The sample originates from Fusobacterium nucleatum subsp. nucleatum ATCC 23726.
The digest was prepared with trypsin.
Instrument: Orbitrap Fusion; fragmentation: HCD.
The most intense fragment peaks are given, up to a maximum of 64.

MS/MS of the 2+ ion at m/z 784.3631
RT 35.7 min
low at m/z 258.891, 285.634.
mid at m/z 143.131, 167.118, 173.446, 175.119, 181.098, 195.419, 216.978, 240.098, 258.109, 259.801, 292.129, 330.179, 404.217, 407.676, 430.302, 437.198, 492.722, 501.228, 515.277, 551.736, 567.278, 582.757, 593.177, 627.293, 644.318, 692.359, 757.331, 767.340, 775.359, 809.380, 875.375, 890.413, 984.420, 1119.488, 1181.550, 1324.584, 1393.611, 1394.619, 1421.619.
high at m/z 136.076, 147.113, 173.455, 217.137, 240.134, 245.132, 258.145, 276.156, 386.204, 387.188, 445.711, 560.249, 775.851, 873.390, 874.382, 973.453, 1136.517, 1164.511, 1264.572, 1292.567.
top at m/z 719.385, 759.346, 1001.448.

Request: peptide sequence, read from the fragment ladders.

The precursor m/z of 784.3631 at charge 2+ translates to a neutral mass of 1566.712 Da.

y ladder (C-terminus first), start = water + proton (19.018):
y1 147.113: +128.095 = K
y2 276.156: +129.043 = E
y3 404.217: +128.061 = Q
y4 567.278: +163.061 = Y
y6 809.380: +242.102 = a gap, perhaps N + Q
Subtract the last y ion from the whole peptide (MH+): 758.34 = a gap (residues unknown)

b ladder, starting at 1.007 for a proton, read from the N-terminus:
b2 245.132: +244.125 = a gap, perhaps F + P, or L/I + M
b4 515.277: +270.145 = a gap, perhaps N + R
b5 644.318: +129.041 = E
b6 759.346: +115.028 = D
b7 873.390: +114.044 = N
b8 1001.448: +128.058 = Q
b9 1164.511: +163.063 = Y
b10 1292.567: +128.056 = Q
b11 1421.619: +129.052 = E
Between the last b ion and the whole peptide (MH+ - H2O): 128.09 = K

These steps get as far as {244.125}{270.145}EDNQYQEK, leaving the gaps open.

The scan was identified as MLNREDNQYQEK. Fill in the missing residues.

ML weighs 244.125, for the gap of 244.125.
NR weighs 270.144, for the gap of 270.145.
Whole peptide: calculated 1566.710 Da, measured 1566.712.

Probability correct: 99%
Assignments:
ion	m/z
b8+	1001.45
b6+	759.35
y2-H2O+	258.15
a9+	1136.52
immonium Y	136.08
y3-NH3+	387.19
a2+	217.14
b9+	1164.51
b7+	873.39
a8+	973.45
y1+	147.11
y3-H2O+	386.20
y2+	276.16
b10+	1292.57
precursor-NH3++	775.85
a10+	1264.57
b2+	245.13
y4+	567.28
b8++	501.23
b11+	1421.62
internal QY	292.13
a11+ M+1	1394.62
b7++	437.20
internal QE	258.11
a11+	1393.61
internal QE-H2O	240.10
precursor-H2O++	775.36
y6+	809.38
b8-NH3+	984.42
b4+	515.28
b9++	582.76
b5+	644.32
b5-NH3+	627.29
y3+	404.22